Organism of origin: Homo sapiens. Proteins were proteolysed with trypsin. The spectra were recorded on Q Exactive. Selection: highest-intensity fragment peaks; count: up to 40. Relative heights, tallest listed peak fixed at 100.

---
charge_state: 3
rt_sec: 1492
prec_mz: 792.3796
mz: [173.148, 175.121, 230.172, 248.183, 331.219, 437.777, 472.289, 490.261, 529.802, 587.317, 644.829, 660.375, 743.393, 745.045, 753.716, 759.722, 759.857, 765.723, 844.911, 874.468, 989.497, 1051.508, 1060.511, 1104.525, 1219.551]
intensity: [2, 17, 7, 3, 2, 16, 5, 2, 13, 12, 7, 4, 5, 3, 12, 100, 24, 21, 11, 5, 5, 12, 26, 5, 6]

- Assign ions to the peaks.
  175.121 y1 +R; 490.261 y4 +TVD; 660.375 y6 +AV; 874.468 y8 +DV; 989.497 y9 +D; 1104.525 y10 +D; 1219.551 y11 +D; 331.219 b1 +[TMT6plex]-T; 437.777 b4²⁺ +AK[TMT6plex]D; 472.289 b5-H3PO4²⁺; 529.802 b6-H3PO4²⁺; 587.317 b7-H3PO4²⁺; 644.829 b8-H3PO4²⁺; 759.857 b10-H3PO4²⁺; 844.911 b12-H3PO4²⁺; 759.722 prec-H3PO4³⁺; 230.172 whole tag

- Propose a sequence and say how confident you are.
  [TMT6plex]-TAK[TMT6plex]DS[Phospho]DDDDDVAVTVDR
Certainty: firm
Alternatives: -

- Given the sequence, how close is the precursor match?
  The computed m/z is 792.3720; the error is therefore +9.5 ppm.

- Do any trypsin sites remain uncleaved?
  1; cleavage was missed after K3.

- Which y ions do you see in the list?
  y1, y4, y6, y8, y9, y10 and y11.

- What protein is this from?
  Syntaxin-1A (STX1A, Q16623), residues 10 to 26.